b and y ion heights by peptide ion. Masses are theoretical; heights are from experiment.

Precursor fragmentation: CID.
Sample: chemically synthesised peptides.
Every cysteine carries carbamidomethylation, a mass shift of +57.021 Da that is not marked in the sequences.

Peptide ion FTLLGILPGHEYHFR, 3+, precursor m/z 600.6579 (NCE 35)
249.123,50 (b2)
362.207,60 (b3)
475.292,110 (b4)
521.746,190 (y8++)
532.313,20 (b5)
578.288,170 (y9++)
634.830,90 (y10++)
645.397,30 (b6)
663.341,1000 (y11++)
719.883,410 (y12++)
758.481,30 (b7)
776.425,490 (y13++)
826.949,40 (y14++)

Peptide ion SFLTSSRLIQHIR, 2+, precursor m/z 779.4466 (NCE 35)
235.108,119 (b2)
288.203,169 (y2)
348.192,136 (b3)
390.206,102 (b7++)
425.262,305 (y3)
449.239,136 (b4)
468.299,102 (y7++)
503.290,68 (b9++)
511.815,102 (y8++)
536.271,186 (b5)
553.320,593 (y4)
555.331,203 (y9++)
567.319,68 (b10++)
605.854,220 (y10++)
623.304,136 (b6)
635.849,729 (b11++)
662.396,186 (y11++)
666.405,458 (y5)
692.391,475 (b12++)
735.931,373 (y12++)
892.489,153 (b8)
935.590,34 (y7)
1005.573,864 (b9)
1022.622,68 (y8)
1109.654,34 (y9)
1133.631,1000 (b10)
1210.702,51 (y10)
1270.690,339 (b11)
1383.774,881 (b12)

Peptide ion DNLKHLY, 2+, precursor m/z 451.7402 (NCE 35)
182.081,680 (y1)
230.077,360 (b2)
236.132,20 (b4++)
280.663,10 (y4++)
295.165,540 (y2)
304.661,120 (b5++)
337.205,230 (y5++)
343.161,120 (b3)
361.203,970 (b6++)
394.227,1000 (y6++)
432.224,260 (y3)
471.256,50 (b4)
560.319,420 (y4)
608.315,540 (b5)
673.403,370 (y5)
721.399,810 (b6)